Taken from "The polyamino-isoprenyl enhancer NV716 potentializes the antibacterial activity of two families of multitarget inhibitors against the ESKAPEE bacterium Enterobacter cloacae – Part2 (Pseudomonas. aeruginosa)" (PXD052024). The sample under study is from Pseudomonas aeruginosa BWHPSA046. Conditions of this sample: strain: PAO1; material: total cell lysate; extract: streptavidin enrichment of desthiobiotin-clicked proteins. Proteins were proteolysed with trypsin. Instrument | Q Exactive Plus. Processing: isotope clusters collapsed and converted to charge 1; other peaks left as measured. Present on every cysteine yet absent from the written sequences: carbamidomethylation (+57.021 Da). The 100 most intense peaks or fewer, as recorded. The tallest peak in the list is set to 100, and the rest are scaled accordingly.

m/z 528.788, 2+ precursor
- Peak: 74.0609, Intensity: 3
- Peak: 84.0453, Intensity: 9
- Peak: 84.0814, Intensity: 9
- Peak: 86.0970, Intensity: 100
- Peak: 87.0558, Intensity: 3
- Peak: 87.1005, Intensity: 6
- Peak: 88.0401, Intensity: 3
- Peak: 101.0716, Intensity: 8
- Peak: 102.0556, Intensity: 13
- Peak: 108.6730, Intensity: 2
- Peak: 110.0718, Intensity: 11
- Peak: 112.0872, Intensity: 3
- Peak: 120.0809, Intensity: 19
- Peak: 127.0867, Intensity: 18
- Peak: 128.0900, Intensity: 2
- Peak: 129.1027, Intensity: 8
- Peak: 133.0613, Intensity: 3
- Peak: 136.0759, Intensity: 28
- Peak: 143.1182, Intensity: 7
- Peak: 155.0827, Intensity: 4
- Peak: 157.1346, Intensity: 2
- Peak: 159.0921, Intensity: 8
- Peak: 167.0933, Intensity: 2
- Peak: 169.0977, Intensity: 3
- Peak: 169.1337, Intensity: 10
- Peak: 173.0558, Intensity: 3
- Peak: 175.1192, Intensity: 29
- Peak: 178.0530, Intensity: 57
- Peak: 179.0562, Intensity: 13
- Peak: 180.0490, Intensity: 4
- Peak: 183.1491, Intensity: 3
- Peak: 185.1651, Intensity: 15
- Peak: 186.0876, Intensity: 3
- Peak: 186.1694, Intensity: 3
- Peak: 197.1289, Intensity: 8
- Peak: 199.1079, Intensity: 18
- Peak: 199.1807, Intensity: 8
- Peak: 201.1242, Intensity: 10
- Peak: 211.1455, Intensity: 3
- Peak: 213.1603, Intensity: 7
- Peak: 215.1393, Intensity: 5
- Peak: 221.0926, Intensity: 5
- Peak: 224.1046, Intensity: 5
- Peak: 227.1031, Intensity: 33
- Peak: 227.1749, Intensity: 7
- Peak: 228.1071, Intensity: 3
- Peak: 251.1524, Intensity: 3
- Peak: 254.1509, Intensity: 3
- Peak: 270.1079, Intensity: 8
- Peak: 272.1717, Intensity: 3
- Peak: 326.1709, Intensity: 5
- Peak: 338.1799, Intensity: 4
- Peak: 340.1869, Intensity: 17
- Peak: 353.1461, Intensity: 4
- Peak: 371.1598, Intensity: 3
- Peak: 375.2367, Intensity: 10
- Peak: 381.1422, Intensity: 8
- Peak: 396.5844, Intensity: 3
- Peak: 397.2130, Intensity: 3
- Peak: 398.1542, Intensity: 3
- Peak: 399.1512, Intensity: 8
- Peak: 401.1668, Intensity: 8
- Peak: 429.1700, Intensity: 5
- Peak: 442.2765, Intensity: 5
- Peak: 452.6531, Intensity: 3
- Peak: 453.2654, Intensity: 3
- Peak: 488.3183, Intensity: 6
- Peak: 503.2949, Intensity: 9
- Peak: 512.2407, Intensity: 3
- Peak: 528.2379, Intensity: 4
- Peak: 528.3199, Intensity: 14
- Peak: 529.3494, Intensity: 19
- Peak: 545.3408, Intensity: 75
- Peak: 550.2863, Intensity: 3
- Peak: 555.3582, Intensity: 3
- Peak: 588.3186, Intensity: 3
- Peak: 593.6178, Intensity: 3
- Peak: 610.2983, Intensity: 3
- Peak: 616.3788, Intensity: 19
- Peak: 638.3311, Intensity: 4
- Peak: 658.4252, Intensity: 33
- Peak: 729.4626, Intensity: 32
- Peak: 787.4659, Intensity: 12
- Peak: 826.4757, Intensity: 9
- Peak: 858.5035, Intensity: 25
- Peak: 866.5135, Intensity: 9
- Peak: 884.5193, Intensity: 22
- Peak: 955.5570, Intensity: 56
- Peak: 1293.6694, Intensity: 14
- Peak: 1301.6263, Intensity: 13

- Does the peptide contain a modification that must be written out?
  No modification to report.

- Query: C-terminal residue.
  R (arginine).

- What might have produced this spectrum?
  DGPELGIVTR (very strong)

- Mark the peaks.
  imm L/I (86.0970) | y(5) (545.3408) | y(6) (658.4252) | y(1) (175.1192) | y(8) (884.5193) | int. PEL (340.1869) | imm E (102.0556) | y(7) (787.4659) | y(3) (375.2367) | imm E-H2O (84.0453) | y(8)-H2O (866.5135) | b(3) (270.1079) | b(4)-H2O (381.1422) | b(4) (399.1512) | imm L/I 13C (87.1005) | y(4) (488.3183) | b(5) (512.2407) | b(2) (173.0558) | imm R-NH3 (112.0872) | imm T (74.0609) | a(1) (88.0401)

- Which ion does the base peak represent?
  The ion imm L/I accounts for m/z 86.0970: the immonium ion of leucine or isoleucine.